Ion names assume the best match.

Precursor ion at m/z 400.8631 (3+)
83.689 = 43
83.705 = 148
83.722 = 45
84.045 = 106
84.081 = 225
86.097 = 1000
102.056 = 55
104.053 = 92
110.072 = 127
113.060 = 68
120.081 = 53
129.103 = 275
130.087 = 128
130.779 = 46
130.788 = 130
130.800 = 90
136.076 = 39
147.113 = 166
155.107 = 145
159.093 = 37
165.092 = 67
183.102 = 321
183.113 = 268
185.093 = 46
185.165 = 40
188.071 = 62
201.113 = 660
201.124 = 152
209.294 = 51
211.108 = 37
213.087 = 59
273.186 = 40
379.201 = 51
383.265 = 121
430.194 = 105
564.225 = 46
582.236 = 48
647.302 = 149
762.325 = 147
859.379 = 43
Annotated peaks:
147.11 → y1 +K
379.20 → y3 +TM
647.30 → y5 +HM
762.33 → y6 +D
859.38 → y7 +P
430.19 → y7 2+
129.10 → y1-H2O
130.09 → y1-NH3
211.11 → b2-H2O
102.06 → a1
201.12 → a2
185.09 → int. PD-CO
213.09 → int. PD
582.24 → int. PDHMT
84.05 → imm. E-H2O
84.08 → imm. K-NH3
86.10 → imm. L/I
104.05 → imm. M
110.07 → imm. H
First choice: EVLPDHMTMK 99%
Theoretical neutral mass: 1199.5679 Da
Precursor mass error: -0.3 ppm
Intensity explained: 54%
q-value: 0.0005
Protein match: Polycomb group RING finger protein 1 (PCGF1, Q9BSM1)
Protein positions: 225-234
Protein's organism: Homo sapiens
Precursor neutral mass: 1199.567 Da

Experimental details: Species sampled: Homo sapiens. Experimental condition: material: leukemic blasts; clinical group: acute myeloid leukemia; extract: MHC class I peptides. No digest: the peptides were measured without adding a protease. Mass spectrometer: Q Exactive HF.